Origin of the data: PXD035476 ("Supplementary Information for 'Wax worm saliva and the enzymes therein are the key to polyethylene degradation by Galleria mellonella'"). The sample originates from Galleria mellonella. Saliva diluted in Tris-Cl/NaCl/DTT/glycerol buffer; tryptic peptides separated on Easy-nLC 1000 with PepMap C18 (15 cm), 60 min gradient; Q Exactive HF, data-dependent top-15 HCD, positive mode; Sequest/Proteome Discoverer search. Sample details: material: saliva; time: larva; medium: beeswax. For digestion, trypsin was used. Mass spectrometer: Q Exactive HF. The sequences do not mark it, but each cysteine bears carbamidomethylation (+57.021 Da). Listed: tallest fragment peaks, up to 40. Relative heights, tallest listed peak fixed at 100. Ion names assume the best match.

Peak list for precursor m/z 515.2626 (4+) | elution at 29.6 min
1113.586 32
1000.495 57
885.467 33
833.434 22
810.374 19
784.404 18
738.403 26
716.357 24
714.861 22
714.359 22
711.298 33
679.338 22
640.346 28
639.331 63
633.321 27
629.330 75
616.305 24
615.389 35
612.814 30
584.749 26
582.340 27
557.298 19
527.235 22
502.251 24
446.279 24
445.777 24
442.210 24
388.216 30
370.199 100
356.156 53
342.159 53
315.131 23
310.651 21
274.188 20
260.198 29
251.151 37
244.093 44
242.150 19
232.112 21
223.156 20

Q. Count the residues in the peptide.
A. Residue count: 16.

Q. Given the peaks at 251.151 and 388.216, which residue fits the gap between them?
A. Peak-to-peak difference 137.065; matches histidine (H), residue mass 137.059.

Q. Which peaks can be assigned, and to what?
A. 260.198 -> y2 +LK | 615.389 -> y5 +QNI | 445.777 -> y7++ +FK | 251.151 -> b2 +HL | 388.216 -> b3 +H | 711.298 -> b5 +YC | 356.156 -> b5++ | 810.374 -> b6 +V | 527.235 -> b8++ +QD | 584.749 -> b9++ +D | 370.199 -> b3-H2O | 223.156 -> a2 | 446.279 -> y7++ isotope

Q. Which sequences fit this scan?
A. HLHYCVQDDFKQNILK (almost certain, 99%)
Looks chimeric with: IADQLDFVNHNVR (3+), giving 274.188 -> y2 | 639.331 -> y5 | 738.403 -> y6 | 885.467 -> y7 | 1000.495 -> y8 | 1113.586 -> y9